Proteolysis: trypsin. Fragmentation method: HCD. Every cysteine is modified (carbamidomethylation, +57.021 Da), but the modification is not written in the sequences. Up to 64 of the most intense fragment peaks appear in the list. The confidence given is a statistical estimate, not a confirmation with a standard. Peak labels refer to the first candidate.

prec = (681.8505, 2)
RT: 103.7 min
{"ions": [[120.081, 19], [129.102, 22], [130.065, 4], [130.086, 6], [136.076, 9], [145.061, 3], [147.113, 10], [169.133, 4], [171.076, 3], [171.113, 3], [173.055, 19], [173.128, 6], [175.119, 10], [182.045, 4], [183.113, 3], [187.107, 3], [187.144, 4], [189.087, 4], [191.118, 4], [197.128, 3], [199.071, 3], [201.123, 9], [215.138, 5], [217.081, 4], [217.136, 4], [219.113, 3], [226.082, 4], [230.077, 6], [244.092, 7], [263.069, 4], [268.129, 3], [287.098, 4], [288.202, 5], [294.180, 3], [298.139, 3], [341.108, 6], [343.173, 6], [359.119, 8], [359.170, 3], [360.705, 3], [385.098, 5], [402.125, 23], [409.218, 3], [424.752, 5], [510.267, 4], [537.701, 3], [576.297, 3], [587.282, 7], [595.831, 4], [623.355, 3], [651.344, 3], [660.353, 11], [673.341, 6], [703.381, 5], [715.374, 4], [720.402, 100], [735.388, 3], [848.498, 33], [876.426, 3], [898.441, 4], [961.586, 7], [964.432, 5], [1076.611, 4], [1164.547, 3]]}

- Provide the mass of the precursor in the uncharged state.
  A neutral mass of 1361.686 Da follows from (m/z − 1.00728) × 2.

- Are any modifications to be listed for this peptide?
  Yes, namely carbamylation on the N-terminus.

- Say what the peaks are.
  y1+ 175.119, y3+ 409.218, y4+ 510.267, y5+ 623.355, y6+ 720.402, y6++ 360.705, y7+ 848.498, y7++ 424.752, y8+ 961.586, y9+ 1076.611, y10++ 595.831, b1+ 173.055, b2+ 287.098, b3+ 402.125, y6-NH3+ 703.381, b3-NH3+ 385.098, a1+ 145.061, precursor-NH3++ 673.341, internal TS-H2O 171.076, internal LT-CO 187.144, internal TS 189.087, internal LT-H2O 197.128, internal LT 215.138, internal ND 230.077, F immonium 120.081

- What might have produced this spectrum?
    [+43.0058]-ENDIKPLTSFR (0.99)

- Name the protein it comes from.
  Delta(14)-sterol reductase LBR (LBR, Q14739), residues 51 to 61.

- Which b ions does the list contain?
  b1, b2 and b3.